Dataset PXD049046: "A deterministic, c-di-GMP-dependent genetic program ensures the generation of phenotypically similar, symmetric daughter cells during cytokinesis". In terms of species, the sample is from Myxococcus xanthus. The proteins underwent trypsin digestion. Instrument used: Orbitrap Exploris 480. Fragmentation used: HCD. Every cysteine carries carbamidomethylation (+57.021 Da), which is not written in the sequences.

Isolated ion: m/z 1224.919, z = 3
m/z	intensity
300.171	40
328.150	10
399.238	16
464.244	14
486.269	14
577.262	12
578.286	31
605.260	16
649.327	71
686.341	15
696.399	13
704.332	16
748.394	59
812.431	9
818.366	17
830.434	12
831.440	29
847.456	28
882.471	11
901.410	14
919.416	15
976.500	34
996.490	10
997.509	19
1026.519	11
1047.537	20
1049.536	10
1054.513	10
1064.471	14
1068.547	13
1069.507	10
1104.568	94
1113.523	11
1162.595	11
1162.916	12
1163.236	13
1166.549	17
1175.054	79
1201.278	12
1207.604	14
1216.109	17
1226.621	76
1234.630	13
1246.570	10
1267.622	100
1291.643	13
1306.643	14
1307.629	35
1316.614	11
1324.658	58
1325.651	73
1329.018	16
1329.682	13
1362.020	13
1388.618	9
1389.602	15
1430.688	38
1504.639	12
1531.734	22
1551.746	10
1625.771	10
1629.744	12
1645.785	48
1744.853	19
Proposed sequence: LWVSPIDANGDGVPETGGYVNTYYGAEVVANSTTR 0.99
PTMs: none | Monoisotopic mass: 3671.7380 Da | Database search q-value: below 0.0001 | Protein match: Carboxypeptidase regulatory-like domain-containing protein (HNV28_22700, A0A7Y4IKZ4) | Order not shown by the fragments: L1-W2, P5-I6, D7-A8, N9-V13, P14-Y19, S32-R35
Matched peaks:
  300.171 b2
  328.150 int PET
  399.238 b3
  464.244 y4
  486.269 b4
  578.286 y5
  649.327 y6
  696.399 b6
  748.394 y7
  830.434 y8-NH3
  847.456 y8
  882.471 b8
  976.500 y9
  1047.537 y10
  1104.568 y11
  1166.549 y22-NH3^2
  1175.054 y22^2
  1267.622 y12
  1306.643 b13-H2O
  1307.629 b13-NH3
  1324.658 b13
  1325.651 b13+i
  1430.688 y13
  1531.734 y14
  1645.785 y15
  1744.853 y16